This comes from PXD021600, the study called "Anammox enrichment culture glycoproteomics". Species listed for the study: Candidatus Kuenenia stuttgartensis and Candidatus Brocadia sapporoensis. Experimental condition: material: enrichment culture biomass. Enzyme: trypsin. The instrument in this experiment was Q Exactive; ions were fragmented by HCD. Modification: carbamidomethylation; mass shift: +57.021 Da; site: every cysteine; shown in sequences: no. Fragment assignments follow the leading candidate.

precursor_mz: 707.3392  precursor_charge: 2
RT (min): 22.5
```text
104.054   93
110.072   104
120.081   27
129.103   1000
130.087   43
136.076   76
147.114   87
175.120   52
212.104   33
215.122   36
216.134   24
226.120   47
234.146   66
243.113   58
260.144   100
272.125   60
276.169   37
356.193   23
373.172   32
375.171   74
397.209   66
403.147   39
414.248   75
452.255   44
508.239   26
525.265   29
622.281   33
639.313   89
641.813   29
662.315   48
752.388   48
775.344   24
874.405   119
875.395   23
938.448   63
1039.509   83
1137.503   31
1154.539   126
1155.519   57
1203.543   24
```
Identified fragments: 147.114 = y1 +K | 234.146 = y2 +S | 397.209 = y3 +Y | 525.265 = y4 +Q | 639.313 = y5 +N | 752.388 = y6 +I | 938.448 = y8 +GE | 1039.509 = y9 +T | 1154.539 = y10 +D | 641.813 = y11++ +K | 260.144 = b2 +MK | 375.171 = b3 +D | 129.103 = y1-H2O | 130.087 = y1-NH3 | 216.134 = y2-H2O | 508.239 = y4-NH3 | 622.281 = y5-NH3 | 1137.503 = y10-NH3 | 243.113 = b2-NH3 | 356.193 = internal INQ | 403.147 = internal DTGE | 104.054 = imm(M) | 136.076 = imm(Y)
Likeliest peptide: MKDTGEINQYSK (0.99)
PTMs: none | Calculated mass: 1412.6606 Da | Precursor mass error: +2.3 ppm | Backbone bonds with an ion: 10 of 11 | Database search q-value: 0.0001 | Organism: Kuenenia stuttgartiensis | Neutral mass: 1412.664 Da | Stretches of unproven order: G5-E6